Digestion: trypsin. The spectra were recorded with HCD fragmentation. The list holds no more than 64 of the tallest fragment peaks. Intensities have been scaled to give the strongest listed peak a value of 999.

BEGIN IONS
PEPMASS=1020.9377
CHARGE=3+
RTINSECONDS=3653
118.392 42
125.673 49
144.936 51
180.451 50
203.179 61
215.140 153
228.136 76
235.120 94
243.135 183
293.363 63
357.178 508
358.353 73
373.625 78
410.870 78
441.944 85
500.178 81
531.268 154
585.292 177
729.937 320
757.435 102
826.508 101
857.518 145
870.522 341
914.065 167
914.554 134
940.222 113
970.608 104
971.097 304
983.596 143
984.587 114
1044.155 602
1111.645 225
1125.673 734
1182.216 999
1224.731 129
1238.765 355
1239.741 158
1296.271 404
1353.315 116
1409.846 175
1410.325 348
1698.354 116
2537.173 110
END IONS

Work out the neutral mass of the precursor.
That works out to 3059.791 Da: (m/z − 1.00728) × 3.

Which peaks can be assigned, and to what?
ion	m/z
y4+	531.268
y6+ +IL	757.435
y7+ +L	870.522
y8+ +I	983.596
y10+ +LQ	1224.731
y12++ +PH	729.937
y14++ +RV	857.518
y15++ +L	914.065
y16++ +L	970.608
y17++ +F	1044.155
y18++ +Y	1125.673
y19++ +L	1182.216
y20++ +I	1238.765
y21++ +D	1296.271
y23++ +NL	1409.846
y23+++	940.222
b2+ +LE	243.135
b3+ +N	357.178
b5+ +LD	585.292
a2+	215.140
NL internal	228.136
PH internal	235.120

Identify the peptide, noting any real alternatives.
  LENLDILYFLLRVPHLQILILNQNR	firm, 99%